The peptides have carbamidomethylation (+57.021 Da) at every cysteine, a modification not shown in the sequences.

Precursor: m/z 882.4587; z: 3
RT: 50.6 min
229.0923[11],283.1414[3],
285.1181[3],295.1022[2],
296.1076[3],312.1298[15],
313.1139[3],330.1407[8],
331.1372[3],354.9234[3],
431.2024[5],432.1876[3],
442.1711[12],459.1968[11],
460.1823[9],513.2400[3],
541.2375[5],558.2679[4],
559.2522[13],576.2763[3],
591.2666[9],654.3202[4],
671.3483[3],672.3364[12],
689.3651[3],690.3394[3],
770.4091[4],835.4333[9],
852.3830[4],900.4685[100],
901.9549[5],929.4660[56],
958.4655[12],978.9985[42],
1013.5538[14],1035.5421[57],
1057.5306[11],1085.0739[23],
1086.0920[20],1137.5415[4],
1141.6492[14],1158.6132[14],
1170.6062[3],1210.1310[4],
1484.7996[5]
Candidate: NGGTFVLVGMGQDEVKIPLVNACAR - 0.99
PTMs: only the fixed ones; Elemental formula: C114H189N33O35S2; Bonds covered: 13 of 24; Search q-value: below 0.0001; Protein match: Sorbitol dehydrogenase (NEZAVI_LOCUS14826, A0A9P0MX59); Protein's organism: Nezara viridula
Peak assignments: 229.0923 [b3] | 312.1298 [b4-H2O] | 313.1139 [b4-NH3] | 330.1407 [b4] | 459.1968 [b5-H2O] | 460.1823 [b5-NH3] | 558.2679 [b6-H2O] | 559.2522 [b6-NH3] | 576.2763 [b6] | 591.2666 [y5] | 671.3483 [b7-H2O] | 672.3364 [b7-NH3] | 689.3651 [b7] | 690.3394 [y6] | 770.4091 [b8-H2O] | 835.4333 [y15++] | 900.4685 [y8] | 929.4660 [y17++] | 978.9985 [y18++] | 1013.5538 [y9] | 1035.5421 [y19++] | 1085.0739 [b21++] | 1141.6492 [y10] | 1158.6132 [y21++] | 1484.7996 [y13]

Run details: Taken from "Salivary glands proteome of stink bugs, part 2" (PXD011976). In terms of species, the sample is from Nezara viridula. Recorded for this sample: material: salivary glands; sex and stage: mature female; extract: soluble protein extract, trypsin digest. Cleavage enzyme: trypsin. Spectra were acquired on Q Exactive Plus.